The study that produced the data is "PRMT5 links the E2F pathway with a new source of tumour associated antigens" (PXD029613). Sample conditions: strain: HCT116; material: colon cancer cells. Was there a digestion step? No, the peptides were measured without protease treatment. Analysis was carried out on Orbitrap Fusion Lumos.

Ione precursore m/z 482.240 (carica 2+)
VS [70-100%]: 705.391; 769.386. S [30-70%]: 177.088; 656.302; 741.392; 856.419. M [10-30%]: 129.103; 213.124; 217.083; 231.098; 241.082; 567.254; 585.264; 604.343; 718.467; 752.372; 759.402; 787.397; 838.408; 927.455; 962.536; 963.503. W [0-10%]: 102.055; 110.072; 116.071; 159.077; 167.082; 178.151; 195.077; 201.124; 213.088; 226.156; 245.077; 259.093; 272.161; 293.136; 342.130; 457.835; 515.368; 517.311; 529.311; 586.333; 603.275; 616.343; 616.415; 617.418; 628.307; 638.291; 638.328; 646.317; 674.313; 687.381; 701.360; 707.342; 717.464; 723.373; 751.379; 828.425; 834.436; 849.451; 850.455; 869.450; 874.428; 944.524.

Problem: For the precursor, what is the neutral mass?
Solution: 962.465 Da. Working: subtract the proton mass 1.00728 from the m/z, then multiply by 2.

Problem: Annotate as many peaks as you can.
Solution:
| m/z | ion |
|---|---|
| 177.088 | y2 |
| 517.311 | y5 |
| 604.343 | y6 |
| 705.391 | y7 |
| 834.436 | y8 |
| 259.093 | b2 |
| 603.275 | b5 |
| 674.313 | b6 |
| 787.397 | b7 |
| 874.428 | b8 |
| 159.077 | y2-18 |
| 272.161 | y3-18 |
| 586.333 | y6-18 |
| 687.381 | y7-18 |
| 241.082 | b2-18 |
| 342.130 | b3-18 |
| 585.264 | b5-18 |
| 293.136 | b5-18^2+ |
| 656.302 | b6-18 |
| 769.386 | b7-18 |
| 856.419 | b8-18 |
| 102.055 | a1 |
| 231.098 | a2 |
| 646.317 | a6 |
| 759.402 | a7 |
| 201.124 | int(LS) |

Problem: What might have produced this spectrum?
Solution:
  EETSRALSA (0.99)

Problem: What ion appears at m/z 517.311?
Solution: That peak, m/z 517.311, is y5: the last 5 residues (RALSA), charge 1+.

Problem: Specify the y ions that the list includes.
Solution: y2, y5, y6, y7 and y8.

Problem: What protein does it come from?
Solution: Plectin (PLEC, Q15149), residues 3302 to 3310.